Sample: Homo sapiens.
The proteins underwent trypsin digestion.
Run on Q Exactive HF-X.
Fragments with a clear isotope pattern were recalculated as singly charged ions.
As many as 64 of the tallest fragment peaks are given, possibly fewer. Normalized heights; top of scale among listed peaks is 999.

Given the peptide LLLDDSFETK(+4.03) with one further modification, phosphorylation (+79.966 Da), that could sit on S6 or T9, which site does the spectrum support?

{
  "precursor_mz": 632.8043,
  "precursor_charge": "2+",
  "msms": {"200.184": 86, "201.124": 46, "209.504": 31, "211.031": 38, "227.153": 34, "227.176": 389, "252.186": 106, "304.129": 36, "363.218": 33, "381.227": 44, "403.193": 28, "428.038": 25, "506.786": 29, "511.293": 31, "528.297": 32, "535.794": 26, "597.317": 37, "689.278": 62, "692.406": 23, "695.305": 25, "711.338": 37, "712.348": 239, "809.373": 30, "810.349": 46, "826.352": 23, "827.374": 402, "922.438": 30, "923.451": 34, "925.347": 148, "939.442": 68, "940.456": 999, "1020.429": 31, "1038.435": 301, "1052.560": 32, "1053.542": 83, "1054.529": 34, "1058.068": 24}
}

S6, not T9, is consistent with y2 at 252.186, y3 at 381.227 and y4 at 528.297. S6 bears the modification, and the peptide is LLLDDS(+79.97)FETK(+4.03).

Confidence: almost certain
Fragment annotation: {"227.18": "b2", "252.19": "y2", "363.22": "y3-H2O", "381.23": "y3", "528.30": "y4", "597.32": "y5-H3PO4", "695.31": "y5", "712.35": "y6-H3PO4", "827.37": "y7-H3PO4", "925.35": "y7", "940.46": "y8-H3PO4", "1020.43": "y8-H2O", "1038.44": "y8", "1053.54": "y9-H3PO4"}